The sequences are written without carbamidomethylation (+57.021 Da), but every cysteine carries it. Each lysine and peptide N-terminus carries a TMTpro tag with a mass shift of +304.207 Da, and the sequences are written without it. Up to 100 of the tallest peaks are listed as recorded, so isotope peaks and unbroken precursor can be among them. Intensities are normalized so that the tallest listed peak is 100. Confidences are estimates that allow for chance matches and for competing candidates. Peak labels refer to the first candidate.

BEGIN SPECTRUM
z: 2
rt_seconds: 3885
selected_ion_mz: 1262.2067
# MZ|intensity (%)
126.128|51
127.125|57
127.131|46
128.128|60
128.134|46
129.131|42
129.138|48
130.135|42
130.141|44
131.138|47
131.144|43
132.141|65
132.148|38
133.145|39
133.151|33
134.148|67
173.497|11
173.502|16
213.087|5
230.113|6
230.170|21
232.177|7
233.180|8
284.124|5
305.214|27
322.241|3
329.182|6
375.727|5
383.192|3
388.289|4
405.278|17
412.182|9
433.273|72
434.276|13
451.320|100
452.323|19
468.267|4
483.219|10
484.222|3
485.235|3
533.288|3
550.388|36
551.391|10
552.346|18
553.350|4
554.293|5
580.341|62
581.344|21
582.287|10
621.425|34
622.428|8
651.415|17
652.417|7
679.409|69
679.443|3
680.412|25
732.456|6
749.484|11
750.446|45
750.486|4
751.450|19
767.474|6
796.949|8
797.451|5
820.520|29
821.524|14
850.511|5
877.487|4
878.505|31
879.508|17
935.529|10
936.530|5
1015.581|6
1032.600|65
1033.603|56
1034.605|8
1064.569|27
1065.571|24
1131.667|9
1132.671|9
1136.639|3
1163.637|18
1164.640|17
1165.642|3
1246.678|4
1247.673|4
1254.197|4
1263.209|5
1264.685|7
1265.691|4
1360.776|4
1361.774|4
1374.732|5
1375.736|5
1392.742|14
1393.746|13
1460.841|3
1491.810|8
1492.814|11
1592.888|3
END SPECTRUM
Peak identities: 451.320 y1+ +K, 550.388 y2+ +V, 621.425 y3+ +A, 749.484 y4+ +Q, 820.520 y5+ +A, 1032.600 y7+ +PD, 1131.667 y8+ +V, 1360.776 y10+ +TQ, 433.273 b1+ +Q, 580.341 b2+ +F, 679.409 b3+ +V, 750.446 b4+ +A, 878.505 b5+ +Q, 935.529 b6+ +G, 1064.569 b7+ +E, 1163.637 b8+ +V, 1264.685 b9+ +T, 1392.742 b10+ +Q, 1491.810 b11+ +V, 732.456 y4-NH3+, 1015.581 y7-NH3+, 1246.678 b9-H2O+, 1374.732 b10-H2O+, 405.278 a1+, 552.346 a2+, 651.415 a3+, 850.511 a5+, 213.087 int PD, 230.113 int TQ, 284.124 int PDA, 329.182 int VTQ, 383.192 int VPDA, 412.182 int PDAQ, 483.219 int PDAQA, 582.287 int PDAQAV, 305.214 whole tag, 126.128 reporter, 127.125 reporter, 127.131 reporter, 128.128 reporter, 128.134 reporter, 129.131 reporter, 129.138 reporter, 130.135 reporter, 130.141 reporter, 131.138 reporter, 131.144 reporter, 132.141 reporter, 132.148 reporter, 133.145 reporter, 133.151 reporter, 134.148 reporter, 434.276 b1+ iso1, 452.323 y1+ iso1, 484.222 int PDAQA iso1, 551.391 y2+ iso1, 553.350 a2+ iso1, 581.344 b2+ iso1, 622.428 y3+ iso1, 652.417 a3+ iso1, 680.412 b3+ iso1, 750.486 y4+ iso1, 751.450 b4+ iso1, 821.524 y5+ iso1, 879.508 b5+ iso1, 936.530 b6+ iso1, 1033.603 y7+ iso1, 1034.605 y7+ iso2, 1065.571 b7+ iso1, 1132.671 y8+ iso1, 1164.640 b8+ iso1, 1165.642 b8+ iso2, 1247.673 b9-H2O+ iso1, 1265.691 b9+ iso1, 1361.774 y10+ iso1, 1375.736 b10-H2O+ iso1, 1393.746 b10+ iso1, 1492.814 b11+ iso1
Candidate peptides:
  QFVAQGEVTQVPDAQAVK | 99%
PTMs: only the fixed ones | Theoretical neutral mass: 2522.3990 Da | Precursor mass error: -0.1 ppm | Explained intensity: 93% | Bond coverage: 16 of 17 | Source protein: Leucine-rich repeat LGI family, member 3 (Lgi3, D3ZN61) | Residues: 410-427 | Taxon: Rattus norvegicus | Observed mass: 2522.399 Da

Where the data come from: Taxon: Rattus norvegicus. Sample details: material: whole brain. Protein digestion was performed with trypsin. Setup: Orbitrap Fusion, HCD.